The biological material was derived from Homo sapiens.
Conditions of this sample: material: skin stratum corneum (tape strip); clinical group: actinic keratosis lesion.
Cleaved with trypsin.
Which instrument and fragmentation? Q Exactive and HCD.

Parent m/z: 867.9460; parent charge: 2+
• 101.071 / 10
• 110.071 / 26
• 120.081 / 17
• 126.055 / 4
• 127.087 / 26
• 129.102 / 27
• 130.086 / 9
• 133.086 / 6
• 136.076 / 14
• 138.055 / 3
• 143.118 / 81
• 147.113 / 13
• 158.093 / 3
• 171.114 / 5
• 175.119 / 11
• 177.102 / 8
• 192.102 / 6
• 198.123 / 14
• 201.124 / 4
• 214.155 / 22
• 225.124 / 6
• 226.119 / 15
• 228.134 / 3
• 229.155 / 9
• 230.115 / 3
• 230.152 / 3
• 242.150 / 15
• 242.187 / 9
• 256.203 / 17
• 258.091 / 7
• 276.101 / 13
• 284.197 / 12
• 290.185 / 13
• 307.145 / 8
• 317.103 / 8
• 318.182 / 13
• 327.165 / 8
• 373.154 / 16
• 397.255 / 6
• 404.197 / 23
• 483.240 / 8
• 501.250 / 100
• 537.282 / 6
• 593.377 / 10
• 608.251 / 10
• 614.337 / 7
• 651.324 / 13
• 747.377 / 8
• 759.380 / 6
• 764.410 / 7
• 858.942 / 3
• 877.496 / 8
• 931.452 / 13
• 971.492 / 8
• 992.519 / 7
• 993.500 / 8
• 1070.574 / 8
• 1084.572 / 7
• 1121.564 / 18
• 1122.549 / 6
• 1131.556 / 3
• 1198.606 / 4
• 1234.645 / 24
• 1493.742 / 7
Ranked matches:
  [+57.0215]-IATGHNIIDELPPC[+57.0215]K [very likely]
PTMs: carbamidomethylation on the N-terminus and carbamidomethylation on C14
Cleavages seen: 12 of 14
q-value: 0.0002
Protein match: Synaptophysin-like protein 1 (SYPL1, Q16563)
Position in protein: 180-194
Stretches of unproven order: T3-H5
Fragment ions: 110.071 (immonium H) | 129.102 (y1-H2O+) | 130.086 (y1-NH3+) | 143.118 (a1+) | 147.113 (y1+) | 171.114 (b1+) | 214.155 (a2+) | 228.134 (internal NI) | 230.115 (internal ATG) | 242.150 (b2+) | 258.091 (internal PC[+57.0215]) | 307.145 (y2+) | 404.197 (y3+) | 483.240 (y4-H2O+) | 501.250 (y4+) | 537.282 (b5+) | 614.337 (y5+) | 651.324 (b6+) | 747.377 (y13++) | 764.410 (b7+) | 858.942 (precursor-H2O++) | 877.496 (b8+) | 971.492 (y8+) | 992.519 (b9+) | 1084.572 (y9+) | 1121.564 (b10+) | 1198.606 (y10+) | 1234.645 (b11+) | 1493.742 (y13+)